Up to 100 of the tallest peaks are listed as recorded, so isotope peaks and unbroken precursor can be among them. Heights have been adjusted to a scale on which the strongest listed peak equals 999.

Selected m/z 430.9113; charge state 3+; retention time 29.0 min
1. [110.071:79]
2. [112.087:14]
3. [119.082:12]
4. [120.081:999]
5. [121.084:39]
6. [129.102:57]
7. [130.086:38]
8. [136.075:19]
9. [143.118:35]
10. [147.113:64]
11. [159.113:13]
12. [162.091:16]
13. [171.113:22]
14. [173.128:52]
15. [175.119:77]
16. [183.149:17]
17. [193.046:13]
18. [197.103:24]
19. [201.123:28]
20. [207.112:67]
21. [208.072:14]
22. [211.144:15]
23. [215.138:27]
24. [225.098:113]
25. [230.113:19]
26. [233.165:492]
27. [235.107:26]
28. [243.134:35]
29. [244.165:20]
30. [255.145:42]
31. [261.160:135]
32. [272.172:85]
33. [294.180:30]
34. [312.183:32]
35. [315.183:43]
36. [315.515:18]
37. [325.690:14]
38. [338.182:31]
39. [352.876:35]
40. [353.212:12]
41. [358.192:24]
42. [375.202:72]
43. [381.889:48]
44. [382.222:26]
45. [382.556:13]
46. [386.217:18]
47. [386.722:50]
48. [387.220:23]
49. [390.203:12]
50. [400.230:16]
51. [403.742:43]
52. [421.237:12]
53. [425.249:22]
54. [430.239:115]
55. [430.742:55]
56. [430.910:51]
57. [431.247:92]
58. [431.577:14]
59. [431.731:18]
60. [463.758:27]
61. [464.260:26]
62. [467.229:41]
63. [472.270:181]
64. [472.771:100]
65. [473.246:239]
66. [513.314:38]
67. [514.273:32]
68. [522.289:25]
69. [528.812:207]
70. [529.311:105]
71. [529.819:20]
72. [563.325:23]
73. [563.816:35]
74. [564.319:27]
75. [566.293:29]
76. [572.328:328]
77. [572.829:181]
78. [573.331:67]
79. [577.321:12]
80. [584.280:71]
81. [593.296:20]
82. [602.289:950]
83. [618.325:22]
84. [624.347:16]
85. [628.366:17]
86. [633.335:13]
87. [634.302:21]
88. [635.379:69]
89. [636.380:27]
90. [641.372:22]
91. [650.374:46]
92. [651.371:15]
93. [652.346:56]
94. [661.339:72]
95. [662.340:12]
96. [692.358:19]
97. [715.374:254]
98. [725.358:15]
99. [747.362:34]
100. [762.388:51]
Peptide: FSLHRPQLHR [very high]
Elemental formula: C58H91N21O13; Calculated mass: 1289.7105 Da; Precursor mass error: +1.2 ppm; Measured neutral mass: 1289.712 Da; Order not shown by the fragments: P6-H9
Peaks accounted for:
* 110.071 = imm H
* 112.087 = imm R-NH3
* 120.081 = imm F
* 121.084 = imm F isotope
* 175.119 = y1
* 207.112 = a2
* 235.107 = b2
* 315.183 = y7+++
* 315.515 = y7+++ isotope
* 325.690 = y5++
* 338.182 = SLH internal
* 352.876 = y8+++
* 353.212 = y8+++ isotope
* 381.889 = y9+++
* 382.222 = RPQ internal
* 403.742 = y6++
* 430.910 = precursor+++
* 463.758 = y7-NH3++
* 464.260 = y7-NH3++ isotope
* 472.270 = y7++
* 472.771 = y7++ isotope
* 528.812 = y8++
* 529.311 = y8++ isotope
* 563.325 = y9-H2O++
* 563.816 = y9-NH3++
* 564.319 = y9-NH3++ isotope
* 572.328 = y9++
* 572.829 = y9++ isotope
* 573.331 = y9++ 2nd isotope
* 650.374 = y5

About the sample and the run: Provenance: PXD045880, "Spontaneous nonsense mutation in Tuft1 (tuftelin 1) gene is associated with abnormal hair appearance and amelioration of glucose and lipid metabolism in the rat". The specimen is from Rattus norvegicus. The study asks how a spontaneous nonsense mutation in the Tuft1 gene, found in the BXH6 recombinant inbred rat strain, affects glucose and lipid metabolism. Liver proteomes of four wild-type and four Tuft1 mutant BXH6 rats were compared by label-free DDA proteomics. Recorded for this sample: strain: BXH6 recombinant inbred; material: liver; genotype: wild type. Digested with trypsin. Fragmentation: HCD; instrument: Orbitrap Exploris 480.